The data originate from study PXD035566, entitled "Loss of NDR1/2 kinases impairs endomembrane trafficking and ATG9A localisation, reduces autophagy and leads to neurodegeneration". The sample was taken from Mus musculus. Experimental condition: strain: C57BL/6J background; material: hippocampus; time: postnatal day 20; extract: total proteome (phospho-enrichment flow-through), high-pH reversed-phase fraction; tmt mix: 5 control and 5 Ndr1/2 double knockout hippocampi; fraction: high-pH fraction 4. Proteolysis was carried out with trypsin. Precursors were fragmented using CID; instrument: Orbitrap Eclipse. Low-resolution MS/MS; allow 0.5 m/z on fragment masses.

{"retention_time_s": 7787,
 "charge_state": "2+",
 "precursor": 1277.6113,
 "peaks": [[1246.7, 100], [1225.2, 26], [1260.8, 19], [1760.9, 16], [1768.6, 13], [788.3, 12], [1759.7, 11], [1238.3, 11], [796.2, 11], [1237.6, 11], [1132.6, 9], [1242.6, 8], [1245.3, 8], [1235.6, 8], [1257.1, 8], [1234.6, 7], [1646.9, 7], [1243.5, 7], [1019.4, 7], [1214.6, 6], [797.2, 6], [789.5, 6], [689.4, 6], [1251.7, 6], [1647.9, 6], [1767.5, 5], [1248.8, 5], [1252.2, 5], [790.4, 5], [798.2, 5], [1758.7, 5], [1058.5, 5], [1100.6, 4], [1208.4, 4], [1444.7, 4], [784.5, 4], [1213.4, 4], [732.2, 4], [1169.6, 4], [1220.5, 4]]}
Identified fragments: 796.2 -> y6; 689.4 -> b4; 788.3 -> b5; 789.5 -> b5 iso1; 797.2 -> y6 iso1
Peptide candidates:
- [+229.1629]-LQMSVPGILNPHEIPEEM[+15.9949]C[+57.0215]D	possible, 60%
Observed mass: 2553.208 Da